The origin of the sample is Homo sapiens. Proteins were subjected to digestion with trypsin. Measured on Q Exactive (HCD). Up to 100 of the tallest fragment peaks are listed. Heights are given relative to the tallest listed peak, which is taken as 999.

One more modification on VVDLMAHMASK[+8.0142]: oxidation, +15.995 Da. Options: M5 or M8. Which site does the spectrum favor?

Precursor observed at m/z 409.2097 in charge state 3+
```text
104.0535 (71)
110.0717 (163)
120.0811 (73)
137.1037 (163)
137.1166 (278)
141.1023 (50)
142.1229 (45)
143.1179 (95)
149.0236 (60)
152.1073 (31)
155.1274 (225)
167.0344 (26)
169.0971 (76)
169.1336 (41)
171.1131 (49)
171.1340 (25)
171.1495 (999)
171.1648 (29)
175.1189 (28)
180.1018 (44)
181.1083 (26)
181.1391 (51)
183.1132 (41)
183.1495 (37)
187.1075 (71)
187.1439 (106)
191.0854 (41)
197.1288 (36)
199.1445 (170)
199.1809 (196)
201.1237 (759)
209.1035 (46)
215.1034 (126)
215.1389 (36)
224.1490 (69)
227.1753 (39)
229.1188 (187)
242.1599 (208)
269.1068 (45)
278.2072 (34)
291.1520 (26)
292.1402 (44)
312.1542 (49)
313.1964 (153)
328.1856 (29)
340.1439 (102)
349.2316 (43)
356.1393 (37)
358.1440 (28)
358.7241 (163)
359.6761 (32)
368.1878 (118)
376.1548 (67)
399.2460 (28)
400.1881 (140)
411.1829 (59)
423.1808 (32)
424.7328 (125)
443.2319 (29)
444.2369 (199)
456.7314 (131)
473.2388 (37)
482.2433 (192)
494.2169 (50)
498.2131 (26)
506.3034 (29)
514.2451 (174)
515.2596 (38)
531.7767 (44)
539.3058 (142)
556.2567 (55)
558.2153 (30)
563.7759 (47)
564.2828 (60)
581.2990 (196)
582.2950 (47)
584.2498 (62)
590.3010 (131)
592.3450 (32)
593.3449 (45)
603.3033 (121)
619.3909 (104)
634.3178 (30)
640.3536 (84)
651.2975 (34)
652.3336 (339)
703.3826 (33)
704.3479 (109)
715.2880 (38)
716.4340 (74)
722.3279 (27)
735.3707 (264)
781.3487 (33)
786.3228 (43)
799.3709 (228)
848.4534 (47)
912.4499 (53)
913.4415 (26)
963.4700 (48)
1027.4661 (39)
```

Take y4 at 444.2369, y5 at 581.2990 and y6 at 652.3336: this evidence fits M5 and not M8. With the modification at M5, the peptide reads VVDLM[+15.9949]AHMASK[+8.0142].

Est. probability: 99%
Peak annotations:
ion	m/z
a2	171.1495
y6	652.3336
y1-H2O	137.1166
y7-CH4SO	735.3707
y7	799.3709
y1	155.1274
y2	242.1599
y4	444.2369
y5	581.2990
y9-CH4SO 2+	482.2433
y9 2+	514.2451
b2	199.1445
immonium H	110.0717
y3	313.1964
y7 2+	400.1881
y8 2+	456.7314
y8-CH4SO 2+	424.7328
y7-CH4SO 2+	368.1878
internal-AHM	340.1439
immonium M	104.0535
y2-H2O	224.1490
internal-DLM[+15.9949]	376.1548
y10 2+ M+1	564.2828
internal-AHMA	411.1829
y8	912.4499
y10 2+	563.7759
y8-CH4SO	848.4534
y10-CH4SO 2+	531.7767
internal-M[+15.9949]AH	356.1393
y6-H2O	634.3178
internal-VDL	328.1856
y5 2+	291.1520